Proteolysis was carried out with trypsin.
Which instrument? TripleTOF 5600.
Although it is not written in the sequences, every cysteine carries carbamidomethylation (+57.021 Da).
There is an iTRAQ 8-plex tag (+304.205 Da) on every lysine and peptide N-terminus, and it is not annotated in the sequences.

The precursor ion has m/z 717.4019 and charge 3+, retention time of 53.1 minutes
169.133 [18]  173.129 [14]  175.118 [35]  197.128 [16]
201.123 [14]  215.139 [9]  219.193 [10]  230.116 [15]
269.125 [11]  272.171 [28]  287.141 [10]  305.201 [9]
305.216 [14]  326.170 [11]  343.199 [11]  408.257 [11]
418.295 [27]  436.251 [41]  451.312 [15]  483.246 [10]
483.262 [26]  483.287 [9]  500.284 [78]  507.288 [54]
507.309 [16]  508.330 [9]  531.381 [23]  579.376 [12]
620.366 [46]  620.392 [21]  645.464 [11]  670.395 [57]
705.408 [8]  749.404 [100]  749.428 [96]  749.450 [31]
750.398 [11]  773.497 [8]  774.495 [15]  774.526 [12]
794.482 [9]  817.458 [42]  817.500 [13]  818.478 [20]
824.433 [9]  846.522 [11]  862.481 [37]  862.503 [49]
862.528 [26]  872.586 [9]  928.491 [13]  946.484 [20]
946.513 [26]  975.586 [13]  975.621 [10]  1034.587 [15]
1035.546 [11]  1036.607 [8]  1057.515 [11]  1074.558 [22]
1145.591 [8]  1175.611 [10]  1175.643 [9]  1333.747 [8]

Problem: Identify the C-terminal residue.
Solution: R, that is, arginine.

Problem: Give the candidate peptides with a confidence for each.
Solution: MALELLTQEFGIPVER
ID confidence: near certain, 99%

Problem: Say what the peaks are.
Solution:
749.428,b4
500.284,y4
670.395,y6
507.288,b2
862.503,b5
620.366,b3
817.458,y7
436.251,b1
175.118,y1
483.262,y4-NH3
946.513,y8
1074.558,y9
169.133,int(PV-CO)
197.128,int(PV)
230.116,int(TQ)
305.216,whole tag
975.586,b6
928.491,y8-H2O
1057.515,y9-NH3
408.257,a1
326.170,int(PVE)
343.199,int(LTQ)
1175.611,y10
287.141,y2-NH3
215.139,int(LT)
1333.747,b9

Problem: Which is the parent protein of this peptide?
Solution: Alanine--tRNA ligase (AARS1, A0ABI7WAV0), residues 117 to 132.

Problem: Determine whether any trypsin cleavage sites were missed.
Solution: No missed sites.